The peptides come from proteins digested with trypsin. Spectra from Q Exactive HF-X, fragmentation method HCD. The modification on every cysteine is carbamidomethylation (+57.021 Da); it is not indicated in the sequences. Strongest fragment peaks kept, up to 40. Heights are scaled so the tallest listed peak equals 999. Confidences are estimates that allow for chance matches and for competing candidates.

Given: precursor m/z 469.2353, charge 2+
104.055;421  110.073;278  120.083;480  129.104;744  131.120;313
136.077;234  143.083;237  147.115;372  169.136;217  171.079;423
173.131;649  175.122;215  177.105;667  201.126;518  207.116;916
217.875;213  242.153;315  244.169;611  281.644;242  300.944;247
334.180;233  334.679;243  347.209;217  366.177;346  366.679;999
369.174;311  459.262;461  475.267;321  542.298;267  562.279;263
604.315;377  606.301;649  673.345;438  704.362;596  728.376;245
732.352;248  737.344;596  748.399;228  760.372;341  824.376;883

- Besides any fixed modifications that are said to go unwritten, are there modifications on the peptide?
  Yes - oxidation on M4.

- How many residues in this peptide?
  Length: 8 residues.

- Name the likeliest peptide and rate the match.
  LSMM(+15.99)SQPK, firm

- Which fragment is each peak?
  104.055 imm. M | 129.104 y1-H2O | 147.115 y1 | 173.131 a2 | 201.126 b2 | 244.169 y2 | 369.174 y6^2+ | 459.262 y4 | 542.298 y5-CH4SO | 606.301 y5 | 673.345 y6-CH4SO | 737.344 y6 | 760.372 y7-CH4SO | 824.376 y7